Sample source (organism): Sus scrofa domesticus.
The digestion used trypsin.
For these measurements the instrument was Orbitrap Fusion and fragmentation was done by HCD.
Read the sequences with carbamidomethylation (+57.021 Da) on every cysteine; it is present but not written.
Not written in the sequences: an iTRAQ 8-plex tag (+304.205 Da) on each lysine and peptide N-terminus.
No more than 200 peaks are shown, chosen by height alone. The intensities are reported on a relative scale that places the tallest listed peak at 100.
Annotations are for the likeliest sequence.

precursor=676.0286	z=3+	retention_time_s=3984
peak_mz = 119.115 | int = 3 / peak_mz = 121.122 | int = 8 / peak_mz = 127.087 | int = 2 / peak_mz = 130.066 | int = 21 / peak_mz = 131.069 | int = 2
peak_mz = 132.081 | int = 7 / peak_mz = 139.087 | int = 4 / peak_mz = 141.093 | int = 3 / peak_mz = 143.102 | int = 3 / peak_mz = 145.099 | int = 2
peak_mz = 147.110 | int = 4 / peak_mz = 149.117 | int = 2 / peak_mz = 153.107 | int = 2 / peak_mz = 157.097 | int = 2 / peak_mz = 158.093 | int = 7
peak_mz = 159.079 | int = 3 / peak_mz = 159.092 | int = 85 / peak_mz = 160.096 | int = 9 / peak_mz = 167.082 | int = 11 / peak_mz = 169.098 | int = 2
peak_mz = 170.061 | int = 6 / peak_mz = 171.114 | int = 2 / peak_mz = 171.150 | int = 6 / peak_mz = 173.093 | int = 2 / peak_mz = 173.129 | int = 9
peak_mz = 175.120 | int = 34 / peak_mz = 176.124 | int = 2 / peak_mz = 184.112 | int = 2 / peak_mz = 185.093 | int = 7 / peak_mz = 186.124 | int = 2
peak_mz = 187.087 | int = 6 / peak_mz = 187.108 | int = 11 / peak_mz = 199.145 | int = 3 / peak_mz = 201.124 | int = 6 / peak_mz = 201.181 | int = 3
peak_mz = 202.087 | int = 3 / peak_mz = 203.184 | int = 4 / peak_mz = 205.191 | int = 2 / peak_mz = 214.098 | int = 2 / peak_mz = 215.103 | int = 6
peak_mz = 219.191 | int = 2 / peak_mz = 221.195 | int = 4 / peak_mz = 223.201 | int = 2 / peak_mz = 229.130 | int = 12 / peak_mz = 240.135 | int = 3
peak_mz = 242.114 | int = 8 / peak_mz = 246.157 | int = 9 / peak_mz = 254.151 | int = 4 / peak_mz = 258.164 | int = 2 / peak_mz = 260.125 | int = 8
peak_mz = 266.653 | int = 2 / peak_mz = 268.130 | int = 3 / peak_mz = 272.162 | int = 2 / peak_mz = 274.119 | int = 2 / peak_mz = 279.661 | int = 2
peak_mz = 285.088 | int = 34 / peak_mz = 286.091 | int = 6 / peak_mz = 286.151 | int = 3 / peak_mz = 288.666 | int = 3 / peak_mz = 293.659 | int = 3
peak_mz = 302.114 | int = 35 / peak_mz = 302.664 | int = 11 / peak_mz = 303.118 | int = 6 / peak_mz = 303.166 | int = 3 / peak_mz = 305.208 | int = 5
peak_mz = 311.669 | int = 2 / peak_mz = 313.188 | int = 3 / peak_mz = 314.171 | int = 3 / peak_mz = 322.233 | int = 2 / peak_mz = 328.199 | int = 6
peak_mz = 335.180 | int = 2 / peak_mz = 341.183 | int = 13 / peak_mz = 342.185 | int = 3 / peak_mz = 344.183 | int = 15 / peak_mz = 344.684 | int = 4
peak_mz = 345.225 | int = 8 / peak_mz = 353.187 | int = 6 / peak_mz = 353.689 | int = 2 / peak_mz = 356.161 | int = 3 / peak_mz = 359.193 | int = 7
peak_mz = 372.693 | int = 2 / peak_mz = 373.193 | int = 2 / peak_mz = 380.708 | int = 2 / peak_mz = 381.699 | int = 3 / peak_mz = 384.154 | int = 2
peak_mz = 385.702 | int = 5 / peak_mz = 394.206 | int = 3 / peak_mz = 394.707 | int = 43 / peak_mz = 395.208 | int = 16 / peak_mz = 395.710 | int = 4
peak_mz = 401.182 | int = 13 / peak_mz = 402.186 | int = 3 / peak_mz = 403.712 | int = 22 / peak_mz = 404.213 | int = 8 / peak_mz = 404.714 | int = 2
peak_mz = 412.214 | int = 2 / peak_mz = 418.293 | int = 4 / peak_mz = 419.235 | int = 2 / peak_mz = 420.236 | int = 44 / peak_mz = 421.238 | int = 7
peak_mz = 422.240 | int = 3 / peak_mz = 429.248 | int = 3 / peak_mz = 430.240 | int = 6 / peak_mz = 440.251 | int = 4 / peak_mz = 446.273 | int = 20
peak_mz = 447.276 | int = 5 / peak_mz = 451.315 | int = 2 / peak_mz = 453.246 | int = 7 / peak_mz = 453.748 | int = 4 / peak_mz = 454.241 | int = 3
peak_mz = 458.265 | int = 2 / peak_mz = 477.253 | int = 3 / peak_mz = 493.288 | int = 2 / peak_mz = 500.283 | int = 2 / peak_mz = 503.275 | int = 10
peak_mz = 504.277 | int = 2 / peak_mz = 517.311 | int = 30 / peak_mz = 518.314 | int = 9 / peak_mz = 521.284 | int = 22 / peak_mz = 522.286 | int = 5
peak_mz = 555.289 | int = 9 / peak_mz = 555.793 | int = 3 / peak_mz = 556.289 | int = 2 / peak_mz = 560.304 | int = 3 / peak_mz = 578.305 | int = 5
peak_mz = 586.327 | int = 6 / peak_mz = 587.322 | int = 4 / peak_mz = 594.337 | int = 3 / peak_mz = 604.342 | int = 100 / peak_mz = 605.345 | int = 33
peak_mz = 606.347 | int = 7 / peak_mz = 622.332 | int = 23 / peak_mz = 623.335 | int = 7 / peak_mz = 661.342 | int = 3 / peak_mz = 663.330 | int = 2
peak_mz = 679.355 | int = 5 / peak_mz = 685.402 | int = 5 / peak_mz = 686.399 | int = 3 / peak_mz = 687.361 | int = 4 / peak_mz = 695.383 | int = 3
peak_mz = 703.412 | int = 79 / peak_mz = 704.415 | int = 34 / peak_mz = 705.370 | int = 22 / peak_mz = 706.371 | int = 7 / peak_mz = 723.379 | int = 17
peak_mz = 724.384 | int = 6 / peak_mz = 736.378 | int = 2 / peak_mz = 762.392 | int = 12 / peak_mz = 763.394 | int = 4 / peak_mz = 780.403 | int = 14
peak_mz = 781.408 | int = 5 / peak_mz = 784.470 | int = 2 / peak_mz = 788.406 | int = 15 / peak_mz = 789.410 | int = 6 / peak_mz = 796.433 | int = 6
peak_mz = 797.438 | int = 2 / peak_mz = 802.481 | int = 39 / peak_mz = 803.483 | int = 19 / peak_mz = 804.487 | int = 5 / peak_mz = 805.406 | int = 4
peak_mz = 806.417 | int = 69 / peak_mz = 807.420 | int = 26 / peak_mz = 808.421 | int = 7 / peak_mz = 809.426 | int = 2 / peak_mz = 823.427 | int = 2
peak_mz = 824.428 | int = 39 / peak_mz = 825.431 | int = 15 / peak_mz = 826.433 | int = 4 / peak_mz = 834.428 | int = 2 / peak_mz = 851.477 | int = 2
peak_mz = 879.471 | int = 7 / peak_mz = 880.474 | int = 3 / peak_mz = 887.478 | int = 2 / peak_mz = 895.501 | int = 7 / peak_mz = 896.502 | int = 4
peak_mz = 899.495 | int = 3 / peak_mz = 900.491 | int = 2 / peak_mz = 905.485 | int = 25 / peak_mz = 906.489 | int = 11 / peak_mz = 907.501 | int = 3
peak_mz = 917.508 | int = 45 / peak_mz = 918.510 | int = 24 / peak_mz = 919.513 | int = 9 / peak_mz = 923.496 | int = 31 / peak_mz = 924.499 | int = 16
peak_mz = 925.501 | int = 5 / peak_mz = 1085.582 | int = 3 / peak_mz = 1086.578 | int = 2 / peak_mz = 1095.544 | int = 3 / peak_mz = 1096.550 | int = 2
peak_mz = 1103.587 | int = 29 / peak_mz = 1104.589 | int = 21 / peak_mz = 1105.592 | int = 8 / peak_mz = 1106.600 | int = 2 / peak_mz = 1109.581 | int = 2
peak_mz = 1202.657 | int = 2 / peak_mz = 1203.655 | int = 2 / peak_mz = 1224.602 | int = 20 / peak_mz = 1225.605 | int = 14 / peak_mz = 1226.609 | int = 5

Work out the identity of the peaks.
175.120 y1 +R | 246.157 y2 +A | 345.225 y3 +V | 446.273 y4 +T | 517.311 y5 +A | 604.342 y6 +S | 703.412 y7 +V | 802.481 y8 +V | 917.508 y9 +D | 1103.587 y10 +W | 1202.657 y11 +V | 521.284 b2 +DT | 622.332 b3 +T | 723.379 b4 +T | 824.428 b5 +T | 923.496 b6 +V | 1109.581 b7 +W | 1224.602 b8 +D | 158.093 y1-NH3 | 229.130 y2-NH3 | 328.199 y3-NH3 | 429.248 y4-NH3 | 500.283 y5-NH3 | 586.327 y6-H2O | 587.322 y6-NH3 | 685.402 y7-H2O | 784.470 y8-H2O | 899.495 y9-H2O | 1085.582 y10-H2O | 503.275 b2-H2O | 705.370 b4-H2O | 806.417 b5-H2O | 905.485 b6-H2O | 594.337 a3 | 796.433 a5 | 895.501 a6 | 145.099 int. AT-CO | 169.098 int. VS-H2O | 171.114 int. VA | 171.150 int. VV-CO | 173.093 int. AT | 173.129 int. TV-CO | 187.108 int. VS | 199.145 int. VV | 201.124 int. TV | 215.103 int. DV | 242.114 int. SAT-H2O | 254.151 int. ATV-H2O | 260.125 int. SAT | 272.162 int. ATV | 274.119 int. WD-CO | 302.114 int. WD | 314.171 int. DVV | 359.193 int. VSAT | 401.182 int. VWD | 159.092 imm W | 119.115 reporter | 121.122 reporter | 160.096 imm W+i | 176.124 y1+i | 303.118 int. WD+i | 402.186 int. VWD+i | 447.276 y4+i | 504.277 b2-H2O+i | 518.314 y5+i | 522.286 b2+i | 605.345 y6+i | 606.347 y6+2i | 623.335 b3+i | 704.415 y7+i | 706.371 b4-H2O+i | 724.384 b4+i | 797.438 a5+i | 803.483 y8+i | 804.487 y8+2i | 807.420 b5-H2O+i | 808.421 b5-H2O+2i | 809.426 b5-H2O+3i | 825.431 b5+i | 826.433 b5+2i | 896.502 a6+i | 900.491 y9-H2O+i | 906.489 b6-H2O+i | 907.501 b6-H2O+2i | 918.510 y9+i | 919.513 y9+2i | 924.499 b6+i | 925.501 b6+2i | 1086.578 y10-H2O+i | 1104.589 y10+i | 1105.592 y10+2i | 1106.600 y10+3i | 1203.655 y11+i | 1225.605 b8+i | 1226.609 b8+2i

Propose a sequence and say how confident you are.
DTTTTVWDVVSATVAR [0.99]

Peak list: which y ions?
y1, y2, y3, y4, y5, y6, y7, y8, y9, y10 and y11.

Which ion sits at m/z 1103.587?
m/z 1103.587 is identified as y10, representing the last 10 residues (WDVVSATVAR), charge 1+.

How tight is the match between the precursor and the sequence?
Theory gives m/z 676.0301; the error is then -2.3 ppm.